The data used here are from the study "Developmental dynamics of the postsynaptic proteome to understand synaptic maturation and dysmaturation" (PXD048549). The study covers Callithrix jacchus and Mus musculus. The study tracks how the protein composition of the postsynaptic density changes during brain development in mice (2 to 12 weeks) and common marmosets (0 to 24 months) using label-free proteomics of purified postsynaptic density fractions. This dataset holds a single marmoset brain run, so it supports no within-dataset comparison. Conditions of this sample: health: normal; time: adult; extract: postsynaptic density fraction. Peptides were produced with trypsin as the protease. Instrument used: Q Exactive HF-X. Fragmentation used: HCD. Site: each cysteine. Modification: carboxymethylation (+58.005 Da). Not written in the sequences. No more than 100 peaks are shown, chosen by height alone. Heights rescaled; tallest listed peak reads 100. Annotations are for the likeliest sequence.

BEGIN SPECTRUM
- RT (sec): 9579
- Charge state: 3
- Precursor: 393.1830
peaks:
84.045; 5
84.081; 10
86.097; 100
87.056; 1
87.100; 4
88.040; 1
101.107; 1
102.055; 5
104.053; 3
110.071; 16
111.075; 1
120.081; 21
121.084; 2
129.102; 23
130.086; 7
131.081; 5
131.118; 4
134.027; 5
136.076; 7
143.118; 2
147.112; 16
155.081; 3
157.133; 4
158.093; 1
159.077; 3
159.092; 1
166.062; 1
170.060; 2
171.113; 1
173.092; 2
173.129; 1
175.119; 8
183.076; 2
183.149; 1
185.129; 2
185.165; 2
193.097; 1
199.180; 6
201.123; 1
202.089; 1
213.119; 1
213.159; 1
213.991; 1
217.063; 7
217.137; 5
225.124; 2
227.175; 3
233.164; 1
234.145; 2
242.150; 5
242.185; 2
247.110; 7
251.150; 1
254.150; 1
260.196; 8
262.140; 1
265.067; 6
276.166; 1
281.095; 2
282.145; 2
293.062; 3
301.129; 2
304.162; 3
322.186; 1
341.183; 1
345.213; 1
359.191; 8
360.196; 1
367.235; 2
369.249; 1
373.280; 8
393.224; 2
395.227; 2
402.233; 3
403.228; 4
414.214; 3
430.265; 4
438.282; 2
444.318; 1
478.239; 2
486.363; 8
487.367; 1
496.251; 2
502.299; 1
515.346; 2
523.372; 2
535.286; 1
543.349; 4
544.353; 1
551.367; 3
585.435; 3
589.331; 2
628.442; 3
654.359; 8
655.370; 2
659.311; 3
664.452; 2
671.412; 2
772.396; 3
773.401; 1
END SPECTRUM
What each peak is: 84.081 (immonium K-NH3); 86.097 (immonium L/I); 87.100 (immonium L/I 13C); 88.040 (immonium D); 101.107 (immonium K); 104.053 (immonium M); 110.071 (immonium H); 111.075 (immonium H 13C); 129.102 (y1-H2O); 130.086 (y1-NH3); 136.076 (immonium Y); 147.112 (y1); 247.110 (a2); 262.140 (y2); 265.067 (internal CM-CO); 293.062 (internal CM); 301.129 (internal YH); 341.183 (y3-H2O); 359.191 (y3); 360.196 (y3 13C); 414.214 (internal LYH); 478.239 (y4-H2O); 496.251 (y4); 659.311 (y5); 772.396 (y6); 773.401 (y6 13C)
Candidate: LCMLYHPDK [very high, 99%]
Theoretical neutral mass: 1176.5308 Da
Mass error: -3.0 ppm
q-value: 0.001